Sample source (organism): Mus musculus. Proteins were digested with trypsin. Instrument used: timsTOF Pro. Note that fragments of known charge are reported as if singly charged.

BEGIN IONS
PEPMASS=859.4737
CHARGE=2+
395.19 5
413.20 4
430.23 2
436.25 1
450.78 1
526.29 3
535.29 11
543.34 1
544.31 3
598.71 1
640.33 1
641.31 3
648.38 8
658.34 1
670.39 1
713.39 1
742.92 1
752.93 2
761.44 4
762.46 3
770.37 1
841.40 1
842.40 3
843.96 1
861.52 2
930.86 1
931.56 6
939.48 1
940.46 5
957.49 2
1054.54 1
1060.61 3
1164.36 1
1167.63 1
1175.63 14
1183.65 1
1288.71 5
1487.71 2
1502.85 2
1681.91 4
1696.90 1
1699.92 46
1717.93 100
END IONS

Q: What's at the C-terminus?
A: K, lysine.

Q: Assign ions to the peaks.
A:
y4 535.29
y5 +I 648.38
y6 +L 761.44
y8 +AV 931.56
y9 +E 1060.61
y10 +D 1175.63
y11 +I 1288.71
y12 +K[hydroxyisobutyryl] 1502.85
b3 +QSK[hydroxyisobutyryl] 430.23
b5 +ID 658.34
b8 +EAV 957.49
b10 +LI 1183.65
y12-H2O++ 742.92
b3-NH3 413.20
b4-NH3 526.29
b5-H2O 640.33
b5-NH3 641.31
b6-NH3 770.37
b7-NH3 841.40
b8-H2O 939.48
b8-NH3 940.46
precursor 1717.93

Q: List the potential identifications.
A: QSK[hydroxyisobutyryl]IDEAVLITWTK 90%

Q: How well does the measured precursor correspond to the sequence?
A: Theory gives m/z 859.4722; the error is then +1.8 ppm.

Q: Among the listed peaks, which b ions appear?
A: b3, b5, b8 and b10.

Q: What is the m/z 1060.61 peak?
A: The signal at m/z 1060.61 is annotated y9: the last 9 residues (EAVLITWTK), charge 1+.